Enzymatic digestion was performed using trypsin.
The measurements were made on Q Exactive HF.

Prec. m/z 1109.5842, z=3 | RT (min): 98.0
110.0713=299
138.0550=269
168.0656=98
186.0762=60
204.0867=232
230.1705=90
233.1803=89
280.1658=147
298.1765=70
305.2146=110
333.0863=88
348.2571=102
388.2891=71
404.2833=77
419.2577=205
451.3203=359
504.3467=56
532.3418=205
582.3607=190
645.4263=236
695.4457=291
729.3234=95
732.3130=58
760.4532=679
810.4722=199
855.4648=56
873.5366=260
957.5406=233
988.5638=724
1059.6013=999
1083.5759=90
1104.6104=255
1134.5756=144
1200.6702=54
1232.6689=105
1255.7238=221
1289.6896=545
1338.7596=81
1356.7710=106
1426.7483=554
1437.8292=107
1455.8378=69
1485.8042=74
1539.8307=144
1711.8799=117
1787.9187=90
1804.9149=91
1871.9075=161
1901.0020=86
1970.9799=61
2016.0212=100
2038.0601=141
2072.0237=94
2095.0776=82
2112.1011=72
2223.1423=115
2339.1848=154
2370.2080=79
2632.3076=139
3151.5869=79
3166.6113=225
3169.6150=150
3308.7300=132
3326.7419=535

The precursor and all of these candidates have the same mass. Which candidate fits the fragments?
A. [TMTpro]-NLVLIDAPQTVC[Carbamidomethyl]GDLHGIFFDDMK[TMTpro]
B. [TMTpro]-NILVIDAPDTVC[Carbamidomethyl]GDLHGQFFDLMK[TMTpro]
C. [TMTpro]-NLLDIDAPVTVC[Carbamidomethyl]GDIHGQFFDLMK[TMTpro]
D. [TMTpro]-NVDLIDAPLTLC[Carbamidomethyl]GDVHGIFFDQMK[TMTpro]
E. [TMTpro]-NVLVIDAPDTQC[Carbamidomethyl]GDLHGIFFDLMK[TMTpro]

C - [TMTpro]-NLLDIDAPVTVC[Carbamidomethyl]GDIHGQFFDLMK[TMTpro].

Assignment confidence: 0.99
Assigned peaks: 451.3203 y1 | 582.3607 y2 | 695.4457 y3 | 810.4722 y4 | 957.5406 y5 | 1104.6104 y6 | 1232.6689 y7 | 1289.6896 y8 | 1426.7483 y9 | 1539.8307 y10 | 1711.8799 y12 | 1871.9075 y13 | 1970.9799 y14 | 2072.0237 y15 | 1134.5756 y17++ | 2339.1848 y18 | 419.2577 b1 | 532.3418 b2 | 645.4263 b3 | 760.4532 b4 | 873.5366 b5 | 988.5638 b6 | 1059.6013 b7 | 1255.7238 b9 | 1356.7710 b10 | 1455.8378 b11 | 1787.9187 b14 | 1901.0020 b15 | 2038.0601 b16 | 2095.0776 b17 | 2223.1423 b18 | 2370.2080 b19 | 2632.3076 b21 | 1338.7596 b10-H2O | 1437.8292 b11-H2O | 504.3467 a2 | 3326.7419 p | 280.1658 int(PVT-H2O) | 298.1765 int(PVT) | 333.0863 int(C[Carbamidomethyl]GD) | 110.0713 imm. H | 305.2146 tag ion